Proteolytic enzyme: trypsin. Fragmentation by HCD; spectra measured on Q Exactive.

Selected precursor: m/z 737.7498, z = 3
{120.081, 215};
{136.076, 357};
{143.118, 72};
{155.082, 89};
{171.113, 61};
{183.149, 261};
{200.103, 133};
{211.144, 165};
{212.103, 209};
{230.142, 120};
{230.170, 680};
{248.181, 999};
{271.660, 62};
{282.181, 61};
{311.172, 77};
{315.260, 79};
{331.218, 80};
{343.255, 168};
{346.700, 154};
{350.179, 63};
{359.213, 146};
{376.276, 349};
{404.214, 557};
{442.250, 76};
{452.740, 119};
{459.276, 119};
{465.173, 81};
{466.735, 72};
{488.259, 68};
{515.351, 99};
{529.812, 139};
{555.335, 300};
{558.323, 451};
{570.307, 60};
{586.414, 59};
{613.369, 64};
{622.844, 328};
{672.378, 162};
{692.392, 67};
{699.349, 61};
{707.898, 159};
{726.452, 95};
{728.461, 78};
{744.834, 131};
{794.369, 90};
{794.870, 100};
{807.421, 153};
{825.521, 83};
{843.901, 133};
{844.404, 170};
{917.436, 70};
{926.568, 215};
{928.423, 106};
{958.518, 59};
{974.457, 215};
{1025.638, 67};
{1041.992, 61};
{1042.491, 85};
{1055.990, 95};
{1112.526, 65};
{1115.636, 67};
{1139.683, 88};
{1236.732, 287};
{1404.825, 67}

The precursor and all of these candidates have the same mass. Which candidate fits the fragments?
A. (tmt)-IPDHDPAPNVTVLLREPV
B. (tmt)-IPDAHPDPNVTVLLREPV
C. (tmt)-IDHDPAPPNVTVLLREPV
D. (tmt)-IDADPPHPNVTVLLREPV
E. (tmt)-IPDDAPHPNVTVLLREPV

The answer is A, (tmt)-IPDHDPAPNVTVLLREPV.

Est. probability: 99%
Peak labels:
ion	m/z
tag ion	230.170
int PNV	311.172
a1	315.260
b1	343.255
b4++	346.700
b5++	404.214
b6++	452.740
int PDHD	465.173
b7++	488.259
b3	555.335
y5	613.369
b4	692.392
y6	726.452
b5	807.421
y7	825.521
y8	926.568
y9	1025.638
y10	1139.683
y11	1236.732
y13	1404.825